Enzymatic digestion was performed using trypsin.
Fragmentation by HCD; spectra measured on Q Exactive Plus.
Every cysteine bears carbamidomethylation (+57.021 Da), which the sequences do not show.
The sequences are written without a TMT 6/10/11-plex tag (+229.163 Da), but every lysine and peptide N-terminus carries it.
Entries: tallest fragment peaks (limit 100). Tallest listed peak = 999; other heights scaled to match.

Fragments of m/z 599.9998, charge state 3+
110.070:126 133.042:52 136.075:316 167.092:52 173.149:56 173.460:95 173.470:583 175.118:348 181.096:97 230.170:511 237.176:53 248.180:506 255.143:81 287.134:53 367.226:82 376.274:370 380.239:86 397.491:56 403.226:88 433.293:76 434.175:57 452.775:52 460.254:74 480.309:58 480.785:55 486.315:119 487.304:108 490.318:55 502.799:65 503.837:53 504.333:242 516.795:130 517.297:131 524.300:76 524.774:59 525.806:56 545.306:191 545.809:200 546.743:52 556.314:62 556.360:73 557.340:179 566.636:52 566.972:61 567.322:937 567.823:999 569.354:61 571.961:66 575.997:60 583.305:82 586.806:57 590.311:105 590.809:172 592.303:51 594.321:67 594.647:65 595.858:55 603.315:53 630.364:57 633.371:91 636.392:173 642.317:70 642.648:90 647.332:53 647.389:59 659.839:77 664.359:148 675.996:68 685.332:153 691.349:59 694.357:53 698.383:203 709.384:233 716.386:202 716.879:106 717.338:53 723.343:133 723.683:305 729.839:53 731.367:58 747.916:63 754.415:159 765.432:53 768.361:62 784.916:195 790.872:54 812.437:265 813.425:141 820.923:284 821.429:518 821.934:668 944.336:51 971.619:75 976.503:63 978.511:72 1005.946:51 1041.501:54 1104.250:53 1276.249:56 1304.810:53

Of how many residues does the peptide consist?
11 residues in total.

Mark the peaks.
175.118 y1, 403.226 y3, 603.315 y5, 480.785 y6^2, 545.306 y7^2, 659.839 y9^2, 716.386 y10^2, 367.226 b1, 480.309 b2, 709.384 b4, 698.383 b8^2, 747.916 b9^2, 812.437 b10^2, 287.134 y2-NH3, 594.321 precursor-NH3^3, 110.070 H immonium, 230.170 intact tag, 545.809 y7^2 13C

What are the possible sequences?
HINDEKAEVER (0.99)

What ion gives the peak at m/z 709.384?
mz=709.384; ion=b4; description=the first 4 residues (HIND), charge 1+

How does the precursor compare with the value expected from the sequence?
Error in ppm: -0.6 (calculated m/z 600.0002).